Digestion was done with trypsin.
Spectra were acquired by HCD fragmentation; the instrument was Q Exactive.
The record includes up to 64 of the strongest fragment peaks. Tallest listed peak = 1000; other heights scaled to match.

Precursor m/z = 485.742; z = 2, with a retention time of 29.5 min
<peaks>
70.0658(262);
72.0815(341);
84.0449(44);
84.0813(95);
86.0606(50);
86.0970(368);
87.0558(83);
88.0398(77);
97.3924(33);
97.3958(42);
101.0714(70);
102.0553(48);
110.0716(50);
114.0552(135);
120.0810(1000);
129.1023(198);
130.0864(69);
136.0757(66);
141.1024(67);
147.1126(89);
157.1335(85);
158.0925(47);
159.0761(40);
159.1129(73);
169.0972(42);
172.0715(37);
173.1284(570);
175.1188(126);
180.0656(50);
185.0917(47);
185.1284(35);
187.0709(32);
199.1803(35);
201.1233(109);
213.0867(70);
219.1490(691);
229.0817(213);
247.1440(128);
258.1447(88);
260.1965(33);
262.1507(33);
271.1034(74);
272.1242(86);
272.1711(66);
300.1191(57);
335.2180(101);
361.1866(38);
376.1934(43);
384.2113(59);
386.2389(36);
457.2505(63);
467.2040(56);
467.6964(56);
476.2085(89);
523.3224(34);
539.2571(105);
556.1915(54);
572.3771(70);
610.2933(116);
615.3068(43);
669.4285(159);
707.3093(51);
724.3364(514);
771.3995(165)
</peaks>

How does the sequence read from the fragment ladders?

The neutral mass of the precursor (m/z 485.742, 2+) is 969.469 Da.

y series, read from the C-terminus, starting from water plus a proton (19.018):
y1 175.1188: +156.1010 = R
y2 262.1507: +87.0319 = S
y3 376.1934: +114.0427 = N
y4 539.2571: +163.0637 = Y
y5 610.2933: +71.0362 = A
y6 724.3364: +114.0431 = N
Taking the last y ion from MH+ leaves 246.14 = maybe F + V; order not shown

In the b series, reading runs from the N-terminus and begins at a proton (1.007):
b2 247.1440: +246.1367 = maybe F + V; order not shown
b3 361.1866: +114.0426 = N

Reading, N- to C-terminus: [246.1367 Da]NAYNSR (unresolved stretches are given as masses).

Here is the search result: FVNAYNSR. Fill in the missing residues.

FV weighs 246.137, for the gap of 246.1367.
Its calculated mass is 969.467 Da, and the precursor gives 969.469.

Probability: 99%
Assignments:
72.0815 imm V
87.0558 imm N
120.0810 imm F
136.0757 imm Y
158.0925 y1-NH3
175.1188 y1
219.1490 a2
247.1440 b2
262.1507 y2
361.1866 b3
376.1934 y3
539.2571 y4
610.2933 y5
707.3093 y6-NH3
724.3364 y6